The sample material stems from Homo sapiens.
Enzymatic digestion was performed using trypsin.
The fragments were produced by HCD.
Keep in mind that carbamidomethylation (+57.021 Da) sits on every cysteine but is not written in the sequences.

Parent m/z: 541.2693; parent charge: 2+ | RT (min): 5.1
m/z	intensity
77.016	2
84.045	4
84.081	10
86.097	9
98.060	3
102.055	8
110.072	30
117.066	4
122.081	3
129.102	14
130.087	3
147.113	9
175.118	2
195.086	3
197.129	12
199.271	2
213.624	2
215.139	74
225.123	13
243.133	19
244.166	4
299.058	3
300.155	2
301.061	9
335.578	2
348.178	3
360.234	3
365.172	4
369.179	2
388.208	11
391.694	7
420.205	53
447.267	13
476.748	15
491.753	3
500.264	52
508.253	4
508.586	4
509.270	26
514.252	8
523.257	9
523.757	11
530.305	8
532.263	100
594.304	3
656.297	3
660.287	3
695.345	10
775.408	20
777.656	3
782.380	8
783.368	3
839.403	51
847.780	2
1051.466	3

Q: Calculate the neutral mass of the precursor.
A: Neutral mass: 1080.524 Da; formula: (m/z − 1.00728) × 2.

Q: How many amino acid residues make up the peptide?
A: 10 residues in total.

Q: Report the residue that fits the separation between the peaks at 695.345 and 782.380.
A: For a gap of 87.035, the match is serine (S), with residue mass 87.032.

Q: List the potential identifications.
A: EIGSTM[Oxidation]SGRK
Assignment confidence: near certain

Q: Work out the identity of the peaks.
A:
- 532.263: precursor-H2O²⁺
- 215.139: a2
- 420.205: y8²⁺
- 839.403: y8
- 509.270: precursor-CH4SO²⁺
- 775.408: y8-CH4SO
- 243.133: b2
- 476.748: y9²⁺
- 129.102: y1-H2O
- 447.267: y4
- 225.123: b2-H2O
- 388.208: y8-CH4SO²⁺
- 84.081: immonium K-NH3
- 695.345: y6
- 147.113: y1
- 86.097: immonium L/I
- 102.055: a1
- 530.305: y5-CH4SO
- 782.380: y7
- 391.694: y7²⁺
- 84.045: immonium E-H2O
- 348.178: y6²⁺
- 594.304: y5
- 360.234: y3
- 130.087: y1-NH3
- 369.179: b4-H2O
- 300.155: b3

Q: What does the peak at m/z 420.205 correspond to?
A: The peak at m/z 420.205 is y8²⁺: the last 8 residues (GSTMSGRK), charge 2+.

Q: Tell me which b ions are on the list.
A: b2 and b3.